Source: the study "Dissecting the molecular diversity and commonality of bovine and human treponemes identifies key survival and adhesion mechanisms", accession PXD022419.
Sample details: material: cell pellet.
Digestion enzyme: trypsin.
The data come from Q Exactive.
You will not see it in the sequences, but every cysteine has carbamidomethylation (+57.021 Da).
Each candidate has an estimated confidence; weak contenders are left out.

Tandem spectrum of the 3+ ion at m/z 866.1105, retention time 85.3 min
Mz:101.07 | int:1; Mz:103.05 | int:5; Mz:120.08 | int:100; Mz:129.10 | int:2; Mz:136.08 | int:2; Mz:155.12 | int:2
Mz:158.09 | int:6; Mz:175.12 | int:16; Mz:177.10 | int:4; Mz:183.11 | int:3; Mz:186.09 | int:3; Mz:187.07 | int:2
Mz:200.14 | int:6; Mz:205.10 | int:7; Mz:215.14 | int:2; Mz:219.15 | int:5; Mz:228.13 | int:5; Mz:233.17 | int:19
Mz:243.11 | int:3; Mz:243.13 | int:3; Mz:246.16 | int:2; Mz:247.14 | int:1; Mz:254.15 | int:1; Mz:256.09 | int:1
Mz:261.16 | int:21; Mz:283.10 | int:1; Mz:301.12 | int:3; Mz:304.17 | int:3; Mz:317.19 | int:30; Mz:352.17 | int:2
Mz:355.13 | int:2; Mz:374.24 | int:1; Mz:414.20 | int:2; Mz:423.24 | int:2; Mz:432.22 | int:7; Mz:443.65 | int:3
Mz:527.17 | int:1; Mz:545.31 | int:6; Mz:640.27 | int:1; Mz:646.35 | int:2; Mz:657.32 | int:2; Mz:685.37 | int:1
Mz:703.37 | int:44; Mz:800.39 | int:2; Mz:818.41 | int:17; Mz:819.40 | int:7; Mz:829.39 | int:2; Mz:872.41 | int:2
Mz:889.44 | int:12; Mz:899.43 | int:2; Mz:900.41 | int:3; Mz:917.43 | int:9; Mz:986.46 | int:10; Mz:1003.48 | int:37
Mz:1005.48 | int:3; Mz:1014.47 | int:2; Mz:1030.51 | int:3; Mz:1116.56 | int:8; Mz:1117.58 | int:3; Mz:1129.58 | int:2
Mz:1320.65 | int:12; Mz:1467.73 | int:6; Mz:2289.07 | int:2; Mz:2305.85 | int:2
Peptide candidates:
* IFIENGADGIVFGFLNADGTLDAAR [very high, 99%]
PTMs: none; Matched intensity: 90%; Bond coverage: 17 of 24; Source protein: PF03932 family protein CutC (cutC, A0A0B7GXN4)
Peak identities:
175.12 → y1
246.16 → y2
317.19 → y3
432.22 → y4
545.31 → y5
646.35 → y6
703.37 → y7
818.41 → y8
889.44 → y9
1003.48 → y10
1116.56 → y11
1320.65 → y13
1467.73 → y14
261.16 → b2
374.24 → b3
917.43 → b9
1030.51 → b10
1129.58 → b11
158.09 → y1-NH3
685.37 → y7-H2O
800.39 → y8-H2O
872.41 → y9-NH3
986.46 → y10-NH3
657.32 → b6-NH3
899.43 → b9-H2O
900.41 → b9-NH3
233.17 → a2
177.10 → int FG-CO
186.09 → int NA
187.07 → int AD
200.14 → int LN-CO
205.10 → int FG
215.14 → int TL
219.15 → int VF-CO
228.13 → int LN
243.11 → int NGA
243.13 → int IE
247.14 → int VF
283.10 → int ENG-H2O
301.12 → int ENG
304.17 → int VFG
352.17 → int FGF
414.20 → int IENG
120.08 → imm(F)